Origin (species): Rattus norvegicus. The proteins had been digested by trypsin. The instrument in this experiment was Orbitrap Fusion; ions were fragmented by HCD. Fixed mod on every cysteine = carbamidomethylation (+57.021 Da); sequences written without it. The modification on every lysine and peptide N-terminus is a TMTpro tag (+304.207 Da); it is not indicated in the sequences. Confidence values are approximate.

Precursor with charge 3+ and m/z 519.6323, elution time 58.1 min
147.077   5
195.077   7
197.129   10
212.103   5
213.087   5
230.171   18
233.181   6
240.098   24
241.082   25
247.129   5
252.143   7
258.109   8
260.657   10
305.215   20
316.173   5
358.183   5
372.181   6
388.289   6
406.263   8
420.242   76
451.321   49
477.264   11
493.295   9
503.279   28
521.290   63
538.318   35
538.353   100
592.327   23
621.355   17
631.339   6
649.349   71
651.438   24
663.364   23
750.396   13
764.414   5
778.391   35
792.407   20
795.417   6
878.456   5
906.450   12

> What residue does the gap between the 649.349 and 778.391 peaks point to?
The residue mass of glutamate (E) is 129.043, which matches the gap of 129.042.

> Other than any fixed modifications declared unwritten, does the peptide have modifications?
No, there is none to report.

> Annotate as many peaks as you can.
240.098 (QE-H2O internal), 258.109 (QE internal), 305.215 (intact tag), 420.242 (b1), 451.321 (y1), 493.295 (a2), 503.279 (b2-H2O), 521.290 (b2), 538.353 (y2), 621.355 (a3), 631.339 (b3-H2O), 649.349 (b3), 651.438 (y3), 750.396 (a4), 778.391 (b4), 878.456 (a5), 906.450 (b5)

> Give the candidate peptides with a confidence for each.
DTQEQLSK, probability 0.99

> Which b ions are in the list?
b1, b2, b3, b4 and b5.

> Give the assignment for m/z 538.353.
m/z 538.353, ion y2, the last 2 residues (SK), charge 1+.